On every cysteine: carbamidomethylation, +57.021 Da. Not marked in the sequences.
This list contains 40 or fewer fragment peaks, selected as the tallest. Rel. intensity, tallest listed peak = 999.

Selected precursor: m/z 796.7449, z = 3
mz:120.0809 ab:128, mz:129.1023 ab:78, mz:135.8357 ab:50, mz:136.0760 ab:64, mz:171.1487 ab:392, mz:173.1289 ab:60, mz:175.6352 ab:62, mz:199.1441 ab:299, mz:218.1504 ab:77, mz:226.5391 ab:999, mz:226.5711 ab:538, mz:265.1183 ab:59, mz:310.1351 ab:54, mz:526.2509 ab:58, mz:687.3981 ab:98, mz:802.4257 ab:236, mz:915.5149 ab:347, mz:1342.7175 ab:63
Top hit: VVFTTYSETSTGTVIDLENIAK
Match probability: 60%
Assigned peaks: {"120.0809": "imm F", "129.1023": "y1-H2O", "136.0760": "imm Y", "171.1487": "a2", "199.1441": "b2", "218.1504": "y2", "265.1183": "int(TY)", "687.3981": "y6", "802.4257": "y7", "915.5149": "y8", "1342.7175": "y13-H2O"}

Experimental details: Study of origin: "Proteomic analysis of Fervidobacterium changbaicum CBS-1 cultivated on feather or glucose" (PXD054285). The sample was prepared from Fervidobacterium changbaicum. Experimental condition: strain: CBS-1; genome: CP026721. Peptides were produced with trypsin as the protease. The instrument used was Orbitrap Exploris 480.